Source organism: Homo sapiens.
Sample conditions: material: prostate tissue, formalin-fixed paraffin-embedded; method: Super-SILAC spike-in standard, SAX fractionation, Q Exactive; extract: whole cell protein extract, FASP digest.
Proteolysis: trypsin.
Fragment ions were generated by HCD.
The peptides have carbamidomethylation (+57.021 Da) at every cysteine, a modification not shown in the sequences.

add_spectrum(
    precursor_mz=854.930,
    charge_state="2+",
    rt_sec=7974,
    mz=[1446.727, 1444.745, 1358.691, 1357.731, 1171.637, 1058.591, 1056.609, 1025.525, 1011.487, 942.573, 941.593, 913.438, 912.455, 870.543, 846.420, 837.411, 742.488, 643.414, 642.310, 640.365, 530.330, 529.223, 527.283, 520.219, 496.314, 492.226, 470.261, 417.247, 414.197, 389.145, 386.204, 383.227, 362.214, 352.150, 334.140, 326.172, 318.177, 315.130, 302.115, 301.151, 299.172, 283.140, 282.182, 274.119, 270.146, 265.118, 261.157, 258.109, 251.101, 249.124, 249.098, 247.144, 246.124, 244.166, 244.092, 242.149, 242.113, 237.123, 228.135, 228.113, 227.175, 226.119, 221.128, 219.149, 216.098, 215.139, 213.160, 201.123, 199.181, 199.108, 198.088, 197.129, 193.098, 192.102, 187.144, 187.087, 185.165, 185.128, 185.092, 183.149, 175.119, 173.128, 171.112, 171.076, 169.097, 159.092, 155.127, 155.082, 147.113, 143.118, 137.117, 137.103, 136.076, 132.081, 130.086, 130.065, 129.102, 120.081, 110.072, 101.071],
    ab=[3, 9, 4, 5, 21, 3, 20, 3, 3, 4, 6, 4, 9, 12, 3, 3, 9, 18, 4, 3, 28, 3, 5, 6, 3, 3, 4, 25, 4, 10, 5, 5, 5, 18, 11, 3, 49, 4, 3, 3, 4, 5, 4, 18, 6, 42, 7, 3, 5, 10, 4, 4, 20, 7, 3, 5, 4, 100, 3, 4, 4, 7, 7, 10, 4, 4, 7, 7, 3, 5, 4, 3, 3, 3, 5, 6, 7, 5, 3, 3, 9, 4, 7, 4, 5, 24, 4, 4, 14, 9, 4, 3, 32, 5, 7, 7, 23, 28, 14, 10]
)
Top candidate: TYSWDN[Deamidated]AQVLLVGNK - 50% / TYSWDN[Deamidated]AQVILVGNK - 50%
These differ only by I and L, which have the same mass.
Measured neutral mass: 1707.845 Da
Interpreted peaks for the first candidate: 147.113 y1 | 261.157 y2 | 318.177 y3 | 417.247 y4 | 530.330 y5 | 643.414 y6 | 742.488 y7 | 870.543 y8 | 941.593 y9 | 1056.609 y10 | 1171.637 y11 | 1357.731 y12 | 1444.745 y13 | 265.118 b2 | 352.150 b3 | 129.102 y1-H2O | 130.086 y1-NH3 | 301.151 y3-NH3 | 334.140 b3-H2O | 520.219 b4-H2O | 237.123 a2 | 846.420 precursor-NH3²⁺ | 185.165 int VL-CO | 199.181 int LL-CO | 213.160 int VL | 227.175 int LL | 228.135 int QV | 246.124 int SW-CO | 251.101 int YS | 274.119 int SW | 299.172 int AQV | 302.115 int WD | 315.130 int N[Deamidated]AQ | 389.145 int SWD | 414.197 int N[Deamidated]AQV | 101.071 immonium Q | 136.076 immonium Y | 159.092 immonium W